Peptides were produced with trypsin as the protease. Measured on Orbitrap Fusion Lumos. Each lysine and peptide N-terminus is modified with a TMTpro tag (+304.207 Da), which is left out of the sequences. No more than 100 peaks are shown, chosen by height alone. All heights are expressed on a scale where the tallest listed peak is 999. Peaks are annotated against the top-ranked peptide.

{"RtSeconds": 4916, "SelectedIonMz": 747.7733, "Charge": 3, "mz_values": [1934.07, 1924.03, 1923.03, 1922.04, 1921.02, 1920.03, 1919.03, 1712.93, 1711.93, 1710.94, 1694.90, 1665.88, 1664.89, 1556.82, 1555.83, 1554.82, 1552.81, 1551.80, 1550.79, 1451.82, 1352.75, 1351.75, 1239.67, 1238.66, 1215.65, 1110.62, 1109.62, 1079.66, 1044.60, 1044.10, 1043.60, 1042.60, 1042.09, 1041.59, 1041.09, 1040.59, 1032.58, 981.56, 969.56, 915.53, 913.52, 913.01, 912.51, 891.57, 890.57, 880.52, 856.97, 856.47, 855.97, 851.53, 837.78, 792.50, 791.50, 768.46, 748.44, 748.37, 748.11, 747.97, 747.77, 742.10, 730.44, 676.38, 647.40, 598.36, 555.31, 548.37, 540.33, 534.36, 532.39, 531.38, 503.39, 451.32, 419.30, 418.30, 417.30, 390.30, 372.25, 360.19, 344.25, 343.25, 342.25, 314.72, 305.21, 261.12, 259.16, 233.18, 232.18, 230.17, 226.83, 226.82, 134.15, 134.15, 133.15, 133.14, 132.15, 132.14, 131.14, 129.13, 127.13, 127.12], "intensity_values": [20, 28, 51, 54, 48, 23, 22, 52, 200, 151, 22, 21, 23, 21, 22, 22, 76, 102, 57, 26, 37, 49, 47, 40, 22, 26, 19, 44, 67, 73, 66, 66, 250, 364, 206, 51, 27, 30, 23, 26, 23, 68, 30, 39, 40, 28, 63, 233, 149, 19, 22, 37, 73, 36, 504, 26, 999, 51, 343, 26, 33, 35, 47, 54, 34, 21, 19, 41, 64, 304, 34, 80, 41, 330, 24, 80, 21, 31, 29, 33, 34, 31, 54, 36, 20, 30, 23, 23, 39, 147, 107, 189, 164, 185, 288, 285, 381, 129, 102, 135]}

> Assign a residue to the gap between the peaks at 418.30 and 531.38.
Measured gap 113.08 versus residue mass 113.08: a match to leucine or isoleucine (L/I).

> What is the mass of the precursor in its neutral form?
Applying (m/z − 1.00728) × 3 yields 2240.298 Da.

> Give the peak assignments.
131.14 reporter; 747.77 p(3+); 418.30 b1; 531.38 b2; 132.15 reporter; 132.14 reporter; 856.47 y12(2+)+i; 1711.93 y12+i; 134.15 reporter; 133.14 reporter; 133.15 reporter; 1710.94 y12; 855.97 y12(2+); 127.12 reporter; 129.13 reporter; 134.15 reporter; 127.13 reporter; 390.30 a1; 791.50 b4; 532.39 b2+i; 856.97 y12(2+)+2i; 305.21 intact tag; 1712.93 y12+2i; 1351.75 y9; 1239.67 y8+i; 419.30 b1+i; 890.57 b5; 1238.66 y8; 891.57 b5+i; 792.50 b4+i; 1352.75 y9+i; 676.38 y9(2+); 555.31 y7(2+); 503.39 a2; 360.19 int(PYV); 981.56 y6; 912.51 y13(2+); 880.52 y5; 742.10 p-NH3(3+); 1110.62 y7+i; 1109.62 y7

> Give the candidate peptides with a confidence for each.
LIPYVIEQTSKGER [high]

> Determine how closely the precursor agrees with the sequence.
-2.0 ppm, based on a calculated m/z of 747.7748.